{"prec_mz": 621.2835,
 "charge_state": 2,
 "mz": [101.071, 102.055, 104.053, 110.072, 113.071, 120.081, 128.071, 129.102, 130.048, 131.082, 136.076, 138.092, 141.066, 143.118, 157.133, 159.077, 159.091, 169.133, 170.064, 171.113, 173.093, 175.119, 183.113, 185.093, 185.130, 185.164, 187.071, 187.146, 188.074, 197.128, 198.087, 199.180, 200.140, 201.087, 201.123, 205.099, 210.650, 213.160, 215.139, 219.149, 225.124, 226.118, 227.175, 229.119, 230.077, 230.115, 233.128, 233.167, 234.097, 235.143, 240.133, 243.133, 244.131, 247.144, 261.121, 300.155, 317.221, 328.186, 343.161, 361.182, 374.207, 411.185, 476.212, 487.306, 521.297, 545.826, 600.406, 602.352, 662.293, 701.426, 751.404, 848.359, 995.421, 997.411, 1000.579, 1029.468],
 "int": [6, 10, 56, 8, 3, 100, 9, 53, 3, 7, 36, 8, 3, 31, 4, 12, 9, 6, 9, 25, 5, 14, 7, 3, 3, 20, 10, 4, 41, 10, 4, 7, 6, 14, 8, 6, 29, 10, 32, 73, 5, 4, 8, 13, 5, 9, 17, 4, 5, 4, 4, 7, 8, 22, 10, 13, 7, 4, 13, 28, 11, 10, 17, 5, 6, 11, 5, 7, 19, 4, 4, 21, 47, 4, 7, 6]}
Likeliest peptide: FVFGEWN(+0.98)GER
Conf.: 99%
Could also be: none found
Molecular formula: C58H76N14O17
Monoisotopic mass: 1240.5513 Da
Precursor mass error: +0.9 ppm
Backbone bonds with an ion: 6 of 9
Source protein: Uncharacterized oxidoreductase YkpB (ykpB, O31717)
Position in protein: 144-153
Species: Bacillus subtilis
Neutral mass: 1240.552 Da
Residues the ladder does not order: F1-V2, G4-E5, G8-E9
Assignments:
102.055 → imm(E)
120.081 → imm(F)
159.091 → imm(W)
175.119 → y(1)
219.149 → a(2)
247.144 → b(2)
361.182 → y(3)
476.212 → y(4)
662.293 → y(5)
848.359 → y(7)
995.421 → y(8)

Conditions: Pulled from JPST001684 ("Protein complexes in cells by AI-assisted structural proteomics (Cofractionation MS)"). The biological source of the sample is Bacillus subtilis subsp. subtilis str. 168. Experimental condition: strain: 168. Proteolytic enzyme: trypsin. Mass spectrometer: Q Exactive.